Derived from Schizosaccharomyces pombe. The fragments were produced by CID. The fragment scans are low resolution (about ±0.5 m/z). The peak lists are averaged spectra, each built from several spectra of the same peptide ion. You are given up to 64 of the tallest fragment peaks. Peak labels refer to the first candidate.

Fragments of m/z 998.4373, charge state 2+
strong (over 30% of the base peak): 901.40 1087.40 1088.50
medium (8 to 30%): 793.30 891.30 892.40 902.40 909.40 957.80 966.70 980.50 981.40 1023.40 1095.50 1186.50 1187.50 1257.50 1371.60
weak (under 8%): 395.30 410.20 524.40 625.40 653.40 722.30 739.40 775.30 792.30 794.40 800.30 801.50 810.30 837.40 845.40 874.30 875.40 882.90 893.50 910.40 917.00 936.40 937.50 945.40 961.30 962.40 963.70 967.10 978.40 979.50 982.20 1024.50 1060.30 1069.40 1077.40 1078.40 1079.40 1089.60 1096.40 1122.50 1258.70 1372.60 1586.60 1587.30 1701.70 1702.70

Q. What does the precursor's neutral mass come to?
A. 1994.860 Da, obtained as 2 × (m/z − 1.00728).

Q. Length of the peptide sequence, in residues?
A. 17 residues long.

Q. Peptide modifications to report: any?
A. Yes, oxidation on M2 and oxidation on M12.

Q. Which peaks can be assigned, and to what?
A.
y3 +FTK: 395.30
y5 +EE: 653.40
y6 +M(+15.99): 800.30
y7 +T: 901.40
y9 +SV: 1087.40
y10 +V: 1186.50
y11 +A: 1257.50
y12 +N: 1371.60
y14 +SQ: 1586.60
y15 +D: 1701.70
b3 +FM(+15.99)D: 410.20
b7: 810.30
b8 +V: 909.40
b10 +SV: 1095.50
y9-H2O: 1069.40
b6-NH3: 722.30
b7-H2O: 792.30
b7-NH3: 793.30
b8-H2O: 891.30
b8-NH3: 892.40
b9-H2O: 978.40
b10-H2O: 1077.40
b7-NH3 isotope: 794.40
b8-NH3 isotope: 893.50
y7 isotope: 902.40
b8 isotope: 910.40
y9 isotope: 1088.50
b10 isotope: 1096.40
y10 isotope: 1187.50
y11 isotope: 1258.70
y12 isotope: 1372.60
y15 isotope: 1702.70

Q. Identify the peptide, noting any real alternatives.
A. FM(+15.99)DSQNAVSVTM(+15.99)EEFTK
Certainty: 99%

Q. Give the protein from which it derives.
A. Probable glutamate--tRNA ligase, cytoplasmic (gus1, O13775), residues 164 to 180.